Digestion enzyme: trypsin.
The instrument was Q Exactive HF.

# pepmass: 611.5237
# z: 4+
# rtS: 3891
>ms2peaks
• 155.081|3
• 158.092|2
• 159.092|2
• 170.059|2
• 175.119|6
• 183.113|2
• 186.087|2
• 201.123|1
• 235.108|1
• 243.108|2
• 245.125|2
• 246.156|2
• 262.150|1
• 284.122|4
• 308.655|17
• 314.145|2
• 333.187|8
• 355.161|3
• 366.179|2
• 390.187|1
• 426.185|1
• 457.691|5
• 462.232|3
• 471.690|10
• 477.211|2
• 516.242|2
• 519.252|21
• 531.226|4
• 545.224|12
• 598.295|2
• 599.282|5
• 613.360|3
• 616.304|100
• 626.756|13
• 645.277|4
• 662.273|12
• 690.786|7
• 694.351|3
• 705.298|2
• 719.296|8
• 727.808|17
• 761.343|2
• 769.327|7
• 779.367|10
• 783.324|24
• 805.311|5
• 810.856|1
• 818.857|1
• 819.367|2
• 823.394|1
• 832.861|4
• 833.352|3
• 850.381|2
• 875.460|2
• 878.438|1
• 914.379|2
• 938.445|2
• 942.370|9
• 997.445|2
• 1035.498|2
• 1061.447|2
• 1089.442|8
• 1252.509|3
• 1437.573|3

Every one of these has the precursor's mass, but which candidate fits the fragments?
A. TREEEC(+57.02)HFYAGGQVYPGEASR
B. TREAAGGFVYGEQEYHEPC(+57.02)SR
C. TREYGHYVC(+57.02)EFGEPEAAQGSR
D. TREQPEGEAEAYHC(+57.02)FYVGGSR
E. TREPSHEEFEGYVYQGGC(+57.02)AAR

TREEEC(+57.02)HFYAGGQVYPGEASR, option A. Ion types: b and y; matched: 26 for A, 3 for B, 4 for C, 2 for D and 2 for E.

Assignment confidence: 99%
Assignments:
| m/z | ion |
|---|---|
| 155.08 | int(PG) |
| 158.09 | y1-NH3 |
| 175.12 | y1 |
| 186.09 | int(GQ) |
| 235.11 | int(YA) |
| 243.11 | int(GGQ) |
| 245.13 | y2-NH3 |
| 262.15 | y2 |
| 284.12 | int(PGE) |
| 308.66 | y6^2 |
| 314.15 | int(AGGQ) |
| 333.19 | y3 |
| 355.16 | int(PGEA) |
| 390.19 | y7^2 |
| 462.23 | y4 |
| 471.69 | b7^2 |
| 516.24 | b4 |
| 519.25 | y5 |
| 545.22 | b8^2 |
| 598.30 | y6-H2O |
| 599.28 | y6-NH3 |
| 616.30 | y6 |
| 626.76 | b9^2 |
| 645.28 | b5 |
| 662.27 | b10^2 |
| 690.79 | b11^2 |
| 719.30 | b12^2 |
| 779.37 | y7 |
| 783.32 | b13^2 |
| 805.31 | b6 |
| 832.86 | b14^2 |
| 878.44 | y8 |
| 914.38 | b15^2 |
| 942.37 | b7 |
| 1061.45 | a8 |
| 1089.44 | b8 |
| 1252.51 | b9 |
| 1437.57 | b12 |